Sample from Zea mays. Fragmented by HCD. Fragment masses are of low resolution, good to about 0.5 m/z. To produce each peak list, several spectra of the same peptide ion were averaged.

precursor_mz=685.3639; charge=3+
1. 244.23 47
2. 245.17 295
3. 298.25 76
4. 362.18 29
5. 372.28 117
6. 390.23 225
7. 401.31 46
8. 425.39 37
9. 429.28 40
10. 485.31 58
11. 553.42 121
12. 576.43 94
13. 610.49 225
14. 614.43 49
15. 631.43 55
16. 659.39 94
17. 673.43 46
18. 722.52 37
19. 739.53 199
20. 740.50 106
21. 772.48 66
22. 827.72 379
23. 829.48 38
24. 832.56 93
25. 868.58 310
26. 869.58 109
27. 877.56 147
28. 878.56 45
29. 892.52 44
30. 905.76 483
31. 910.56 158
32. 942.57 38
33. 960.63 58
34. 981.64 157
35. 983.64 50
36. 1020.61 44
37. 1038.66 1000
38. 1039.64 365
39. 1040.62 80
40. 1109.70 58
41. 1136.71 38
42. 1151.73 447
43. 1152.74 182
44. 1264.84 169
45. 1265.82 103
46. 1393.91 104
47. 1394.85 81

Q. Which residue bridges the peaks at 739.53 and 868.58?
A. The difference is 129.05, which corresponds to glutamate (E), residue mass 129.04.

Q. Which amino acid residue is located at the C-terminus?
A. K, lysine.

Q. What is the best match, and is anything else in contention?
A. MLGVMEELLGLEEGHIRK (0.99)

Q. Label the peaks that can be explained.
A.
1038.66 y9+
905.76 y16++
1151.73 y10+
827.72 y14++
1039.64 y9+ isotope
868.58 y7+
245.17 b2+
610.49 y5+
739.53 y6+
1152.74 y10+ isotope
1264.84 y11+
981.64 y8+
553.42 y4+
869.58 y7+ isotope
740.50 y6+ isotope
1393.91 y12+
1265.82 y11+ isotope
576.43 y10++
1394.85 y12+ isotope
772.48 b7-H2O+
401.31 b4+
1020.61 y9-H2O+
722.52 y6-NH3+

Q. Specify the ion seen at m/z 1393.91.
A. m/z 1393.91 is y12+: the last 12 residues (ELLGLEEGHIRK), charge 1+.

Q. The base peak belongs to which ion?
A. The peak at m/z 1038.66 is assigned to y9+, which represents the last 9 residues (GLEEGHIRK), charge 1+.

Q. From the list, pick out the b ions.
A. b2 and b4.

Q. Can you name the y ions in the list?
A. y4, y5, y6, y7, y8, y9, y10, y11, y12, y14 and y16.